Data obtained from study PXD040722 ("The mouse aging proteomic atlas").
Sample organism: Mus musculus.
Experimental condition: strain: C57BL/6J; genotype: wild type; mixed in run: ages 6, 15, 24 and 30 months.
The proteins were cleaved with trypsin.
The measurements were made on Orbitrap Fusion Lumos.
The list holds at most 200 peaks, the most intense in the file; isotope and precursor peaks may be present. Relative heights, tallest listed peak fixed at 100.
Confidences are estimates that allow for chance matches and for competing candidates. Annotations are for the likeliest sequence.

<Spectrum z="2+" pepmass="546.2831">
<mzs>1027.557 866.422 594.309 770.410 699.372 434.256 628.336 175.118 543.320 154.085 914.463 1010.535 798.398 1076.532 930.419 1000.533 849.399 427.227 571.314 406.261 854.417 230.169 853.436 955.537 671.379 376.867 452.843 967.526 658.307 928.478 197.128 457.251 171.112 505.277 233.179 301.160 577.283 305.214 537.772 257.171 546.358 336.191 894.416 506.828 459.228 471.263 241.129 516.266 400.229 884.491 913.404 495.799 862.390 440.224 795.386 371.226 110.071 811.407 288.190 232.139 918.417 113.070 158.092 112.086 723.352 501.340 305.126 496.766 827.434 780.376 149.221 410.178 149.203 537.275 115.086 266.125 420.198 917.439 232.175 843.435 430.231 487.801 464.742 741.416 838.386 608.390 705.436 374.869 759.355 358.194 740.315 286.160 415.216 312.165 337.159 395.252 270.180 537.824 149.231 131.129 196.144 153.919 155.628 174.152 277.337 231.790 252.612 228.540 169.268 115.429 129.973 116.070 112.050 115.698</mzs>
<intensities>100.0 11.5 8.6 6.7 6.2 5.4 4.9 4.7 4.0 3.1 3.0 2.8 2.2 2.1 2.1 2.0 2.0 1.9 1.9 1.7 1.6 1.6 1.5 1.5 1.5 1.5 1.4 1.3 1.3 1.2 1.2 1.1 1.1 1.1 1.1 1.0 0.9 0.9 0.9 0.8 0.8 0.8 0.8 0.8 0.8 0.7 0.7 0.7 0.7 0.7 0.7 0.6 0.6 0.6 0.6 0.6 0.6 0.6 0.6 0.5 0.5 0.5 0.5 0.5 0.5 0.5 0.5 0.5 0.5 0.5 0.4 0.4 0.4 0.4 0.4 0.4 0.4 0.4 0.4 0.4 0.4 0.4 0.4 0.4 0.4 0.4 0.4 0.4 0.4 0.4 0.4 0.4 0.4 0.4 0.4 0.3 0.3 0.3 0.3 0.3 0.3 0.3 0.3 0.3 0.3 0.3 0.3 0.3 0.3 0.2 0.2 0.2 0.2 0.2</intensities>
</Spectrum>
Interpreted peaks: 175.118 -> y1 +R, 658.307 -> y6, 434.256 -> b1 +[+304.2071]-E, 571.314 -> b2 +H, 628.336 -> b3 +G, 699.372 -> b4 +A, 770.410 -> b5 +A, 917.439 -> b6 +M[+15.9949], 459.228 -> b6(2+), 158.092 -> y1-NH3, 305.126 -> y2-NH3, 400.229 -> y4-CH4SO, 457.251 -> y5-CH4SO, 252.612 -> y5-NH3(2+), 594.309 -> y6-CH4SO, 406.261 -> a1, 543.320 -> a2, 671.379 -> a4, 537.275 -> parent-H2O(2+), 537.772 -> parent-NH3(2+), 110.071 -> immonium H, 112.086 -> immonium R-NH3, 305.214 -> whole tag
Sequences that fit: {"[+304.2071]-EHGAAM[+15.9949]R": "99%"}
PTMs: a TMTpro tag on the N-terminus and oxidation on M6
Elemental formula: C38[13C]7H75N13[15N]2O14S
Precursor error: +0.2 ppm
Explained intensity: 23%
Bond coverage: 6 of 6
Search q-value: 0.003
Source protein: COX assembly mitochondrial protein 2 homolog (Cmc2, Q8K199)
Residues: 61-67
Organism: Mus musculus
Measured neutral mass: 1090.552 Da
Order not fixed by the main ion series: none